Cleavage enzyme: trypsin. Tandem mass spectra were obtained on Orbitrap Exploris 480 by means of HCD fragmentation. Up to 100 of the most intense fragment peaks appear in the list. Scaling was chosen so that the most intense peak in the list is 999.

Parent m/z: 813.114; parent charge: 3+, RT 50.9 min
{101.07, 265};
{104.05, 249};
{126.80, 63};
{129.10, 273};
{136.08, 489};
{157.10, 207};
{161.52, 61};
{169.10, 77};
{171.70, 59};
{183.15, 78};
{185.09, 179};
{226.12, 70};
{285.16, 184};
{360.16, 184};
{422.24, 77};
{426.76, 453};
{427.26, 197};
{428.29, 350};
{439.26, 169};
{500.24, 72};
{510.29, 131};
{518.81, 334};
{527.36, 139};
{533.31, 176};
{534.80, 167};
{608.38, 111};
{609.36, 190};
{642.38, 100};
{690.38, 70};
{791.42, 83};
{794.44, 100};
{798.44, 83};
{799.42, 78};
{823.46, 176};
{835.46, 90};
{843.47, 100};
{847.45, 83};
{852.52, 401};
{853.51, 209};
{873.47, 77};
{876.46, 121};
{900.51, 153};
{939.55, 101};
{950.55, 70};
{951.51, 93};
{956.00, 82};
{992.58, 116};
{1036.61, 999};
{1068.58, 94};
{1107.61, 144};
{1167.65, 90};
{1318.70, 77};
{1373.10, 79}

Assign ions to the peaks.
{"428.29": "y4", "527.36": "y5 +V", "642.38": "y6 +D", "852.52": "y8 +PL", "426.76": "y8^2+", "939.55": "y9 +S", "1036.61": "y10 +P", "518.81": "y10^2+", "1167.65": "y11 +M", "157.10": "b2 +GV", "285.16": "b3 +Q", "608.38": "b6 +PLL", "794.44": "b8 +DA", "992.58": "b10 +VV", "1107.61": "b11 +D", "510.29": "y10-NH3^2+", "1068.58": "y20-NH3^2+", "129.10": "a2", "169.10": "int. PA", "185.09": "int. PS", "226.12": "int. QP", "439.26": "int. PLLD", "609.36": "int. PLLDAV", "101.07": "Imm-Q", "104.05": "Imm-M", "136.08": "Imm-Y"}

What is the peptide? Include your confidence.
GVQPLLDAVVDYMPSPLDVPAIK (99%)

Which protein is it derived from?
Elongation factor G (fusA, A0A8S0W1Y7), residues 266 to 288.

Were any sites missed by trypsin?
There are none.